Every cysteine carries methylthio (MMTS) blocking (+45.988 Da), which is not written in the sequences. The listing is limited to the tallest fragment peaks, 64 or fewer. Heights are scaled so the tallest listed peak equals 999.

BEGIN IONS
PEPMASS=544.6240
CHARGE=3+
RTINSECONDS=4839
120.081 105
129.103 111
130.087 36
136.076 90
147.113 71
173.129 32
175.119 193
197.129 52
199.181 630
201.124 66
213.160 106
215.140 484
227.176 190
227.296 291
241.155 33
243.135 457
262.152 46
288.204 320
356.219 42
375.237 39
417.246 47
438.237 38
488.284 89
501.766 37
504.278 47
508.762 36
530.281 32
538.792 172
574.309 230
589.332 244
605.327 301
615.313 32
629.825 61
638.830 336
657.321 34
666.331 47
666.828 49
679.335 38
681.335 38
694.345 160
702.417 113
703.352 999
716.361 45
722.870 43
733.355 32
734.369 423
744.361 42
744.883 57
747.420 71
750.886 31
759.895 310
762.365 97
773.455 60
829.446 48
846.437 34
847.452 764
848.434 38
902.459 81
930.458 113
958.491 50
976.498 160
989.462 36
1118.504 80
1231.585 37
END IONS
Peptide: unknown
Measured neutral mass: 1630.850 Da

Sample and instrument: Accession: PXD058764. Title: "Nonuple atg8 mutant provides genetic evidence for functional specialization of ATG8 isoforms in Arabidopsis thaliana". This sample is of Arabidopsis thaliana origin. Recorded for this sample: strain: Col-0; material: seedlings, 7-day-old; extract: streptavidin pull-down of biotinylated proteins, on-bead trypsin digest. Proteins were subjected to digestion with trypsin. The fragmentation method was HCD, and the measurements were made on Orbitrap Exploris 480.